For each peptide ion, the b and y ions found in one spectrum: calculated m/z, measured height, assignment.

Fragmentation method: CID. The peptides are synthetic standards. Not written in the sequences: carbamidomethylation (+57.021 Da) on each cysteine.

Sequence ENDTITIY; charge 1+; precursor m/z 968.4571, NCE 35
359.120 30 b3
396.213 10 y3
460.167 40 b4
509.297 50 y4
573.251 242 b5
674.299 172 b6
725.372 30 y6
787.383 999 b7

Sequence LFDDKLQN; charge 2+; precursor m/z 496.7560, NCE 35
261.119 410 y2
366.700 70 b6²⁺
374.203 50 y3
376.187 30 b3
430.729 430 b7²⁺
440.214 70 y7²⁺
491.214 100 b4
617.325 50 y5
619.309 60 b5
732.352 999 y6
860.451 130 b7
879.421 80 y7

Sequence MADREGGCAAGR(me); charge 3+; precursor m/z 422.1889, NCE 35
203.085 50 b2
246.156 50 y2
274.634 30 y5²⁺
317.193 130 y3
318.112 20 b3
388.230 150 y4
439.168 70 b8²⁺
474.213 100 b4
510.205 10 b10²⁺
531.741 729 y10²⁺
548.261 20 y5
567.259 999 y11²⁺
603.255 20 b5
717.298 20 b7